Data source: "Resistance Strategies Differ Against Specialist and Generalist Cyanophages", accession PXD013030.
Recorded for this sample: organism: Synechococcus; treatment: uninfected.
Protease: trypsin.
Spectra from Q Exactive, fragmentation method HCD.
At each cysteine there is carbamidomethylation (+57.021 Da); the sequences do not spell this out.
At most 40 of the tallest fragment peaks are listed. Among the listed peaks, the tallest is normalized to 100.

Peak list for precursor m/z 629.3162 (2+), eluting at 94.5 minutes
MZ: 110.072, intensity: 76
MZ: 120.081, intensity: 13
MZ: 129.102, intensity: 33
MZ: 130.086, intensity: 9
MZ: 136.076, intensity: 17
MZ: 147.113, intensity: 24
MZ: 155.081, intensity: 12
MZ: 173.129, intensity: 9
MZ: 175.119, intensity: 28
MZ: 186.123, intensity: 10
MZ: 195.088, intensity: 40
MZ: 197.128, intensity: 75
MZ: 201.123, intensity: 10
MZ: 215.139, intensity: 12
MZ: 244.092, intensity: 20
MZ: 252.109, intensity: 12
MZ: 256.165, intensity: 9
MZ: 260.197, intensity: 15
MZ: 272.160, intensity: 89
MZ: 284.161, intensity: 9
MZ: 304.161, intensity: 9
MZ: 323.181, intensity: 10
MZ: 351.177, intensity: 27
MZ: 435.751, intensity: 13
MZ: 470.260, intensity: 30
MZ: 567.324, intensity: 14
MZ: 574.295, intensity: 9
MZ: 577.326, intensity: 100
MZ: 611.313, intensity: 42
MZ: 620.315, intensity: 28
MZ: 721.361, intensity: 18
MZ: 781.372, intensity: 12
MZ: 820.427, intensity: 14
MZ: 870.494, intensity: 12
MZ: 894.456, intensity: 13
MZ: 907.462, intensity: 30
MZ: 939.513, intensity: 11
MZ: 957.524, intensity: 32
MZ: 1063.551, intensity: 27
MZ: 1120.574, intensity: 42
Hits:
1) HGGVSVFGGVGER: 90%
PTMs: none; Precursor error: -6.6 ppm; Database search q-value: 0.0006; Stretches of unproven order: G8-G11
Peaks accounted for: y1 (175.119), y2 (304.161), y6 (574.295), y7 (721.361), y8 (820.427), y9 (907.462), y11 (1063.551), y12 (1120.574), b2 (195.088), b3 (252.109), b4 (351.177), a4 (323.181), precursor-H2O²⁺ (620.315), immonium H (110.072), immonium F (120.081)